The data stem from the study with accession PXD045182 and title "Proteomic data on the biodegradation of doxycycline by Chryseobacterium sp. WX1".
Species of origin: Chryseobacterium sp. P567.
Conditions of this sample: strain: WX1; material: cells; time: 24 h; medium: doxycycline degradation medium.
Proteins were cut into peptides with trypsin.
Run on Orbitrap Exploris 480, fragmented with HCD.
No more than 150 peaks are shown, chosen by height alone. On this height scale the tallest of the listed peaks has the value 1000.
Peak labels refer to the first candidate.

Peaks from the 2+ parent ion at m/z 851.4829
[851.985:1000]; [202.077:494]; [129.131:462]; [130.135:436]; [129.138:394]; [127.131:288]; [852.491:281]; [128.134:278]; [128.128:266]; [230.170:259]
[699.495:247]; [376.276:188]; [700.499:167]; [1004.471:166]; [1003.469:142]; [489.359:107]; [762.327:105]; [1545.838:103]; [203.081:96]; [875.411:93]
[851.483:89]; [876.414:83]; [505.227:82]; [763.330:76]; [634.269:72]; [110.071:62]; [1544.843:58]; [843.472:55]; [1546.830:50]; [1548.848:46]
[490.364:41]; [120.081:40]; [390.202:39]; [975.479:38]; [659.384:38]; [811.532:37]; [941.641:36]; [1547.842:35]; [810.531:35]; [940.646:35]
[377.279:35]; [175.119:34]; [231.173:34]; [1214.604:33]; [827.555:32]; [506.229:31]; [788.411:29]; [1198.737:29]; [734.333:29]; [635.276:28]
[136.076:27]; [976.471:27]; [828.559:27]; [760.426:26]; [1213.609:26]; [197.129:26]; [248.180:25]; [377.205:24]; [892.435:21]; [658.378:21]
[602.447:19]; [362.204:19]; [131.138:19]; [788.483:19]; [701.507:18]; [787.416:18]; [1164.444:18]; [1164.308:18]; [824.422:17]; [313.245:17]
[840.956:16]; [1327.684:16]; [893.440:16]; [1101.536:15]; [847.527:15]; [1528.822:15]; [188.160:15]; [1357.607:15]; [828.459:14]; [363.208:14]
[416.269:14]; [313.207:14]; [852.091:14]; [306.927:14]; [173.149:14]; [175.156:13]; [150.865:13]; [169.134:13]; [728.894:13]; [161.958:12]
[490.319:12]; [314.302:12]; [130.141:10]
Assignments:
* 376.276 = y1+
* 489.359 = y2+
* 602.447 = y3+
* 699.495 = y4+
* 827.555 = y5+
* 940.646 = y6+
* 390.202 = b1+
* 505.227 = b2+
* 634.269 = b3+
* 762.327 = b4+
* 875.411 = b5+
* 1003.469 = b6+
* 1213.609 = b8+
* 810.531 = y5-NH3+
* 362.204 = a1+
* 734.333 = a4+
* 975.479 = a6+
* 851.483 = p++
* 230.170 = intact tag
* 127.131 = reporter ion
* 128.128 = reporter ion
* 128.134 = reporter ion
* 129.131 = reporter ion
* 129.138 = reporter ion
* 130.135 = reporter ion
* 130.141 = reporter ion
* 131.138 = reporter ion
* 231.173 = intact tag 13C
* 377.279 = y1+ 13C
* 490.364 = y2+ 13C
* 506.229 = b2+ 13C
* 635.276 = b3+ 13C
* 700.499 = y4+ 13C
* 701.507 = y4+ 13C2
* 763.330 = b4+ 13C
* 828.559 = y5+ 13C
* 876.414 = b5+ 13C
* 941.641 = y6+ 13C
* 1004.471 = b6+ 13C
* 1214.604 = b8+ 13C
Suggested sequence: [TMT6plex]-C[Carbamidomethyl]DEQLQPILK[TMT6plex]
Reliability: very high
Runners-up: none
Calculated mass: 1700.9537 Da | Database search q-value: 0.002 | From protein: Glycosyltransferase (EG352_12725, A0A1Z3W525) | Position in protein: 121-130 | Residues the ladder does not order: none